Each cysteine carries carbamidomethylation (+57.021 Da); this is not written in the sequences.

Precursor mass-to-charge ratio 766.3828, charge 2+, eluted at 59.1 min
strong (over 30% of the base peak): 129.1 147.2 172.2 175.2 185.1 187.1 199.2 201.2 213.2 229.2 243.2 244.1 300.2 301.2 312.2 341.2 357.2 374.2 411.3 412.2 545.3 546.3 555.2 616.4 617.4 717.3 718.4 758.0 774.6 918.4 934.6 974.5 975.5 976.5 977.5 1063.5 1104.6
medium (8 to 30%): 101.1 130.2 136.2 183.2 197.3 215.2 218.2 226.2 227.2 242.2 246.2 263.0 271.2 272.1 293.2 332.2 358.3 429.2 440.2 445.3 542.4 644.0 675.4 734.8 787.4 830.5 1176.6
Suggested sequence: DALEEGSLTAIQER 90%
Modified residues: none; Error: -1.0 ppm; Order taken from the database: D1-A2, G6-S7, I11-E13
Assignments: b2+ at 187.1; y9+ at 974.5; y6+ at 717.3; y1+ at 175.2; b3+ at 300.2; y5+ at 616.4; y4+ at 545.3; b4-H2O+ at 411.3; b4+ at 429.2; y7+ at 830.5; a8+ at 787.4

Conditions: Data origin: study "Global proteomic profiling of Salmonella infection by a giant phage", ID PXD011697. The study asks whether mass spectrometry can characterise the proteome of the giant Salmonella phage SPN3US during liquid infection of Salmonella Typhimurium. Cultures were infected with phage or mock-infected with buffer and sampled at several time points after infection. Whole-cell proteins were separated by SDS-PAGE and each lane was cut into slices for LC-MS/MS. Sample conditions: organism: Salmonella enterica serovar Typhimurium; material: cells; medium: M9CA medium with glucose. The proteins had been digested by trypsin. Instrument of acquisition: Orbitrap Fusion Lumos. Expect fragment mass errors of up to 0.5 m/z.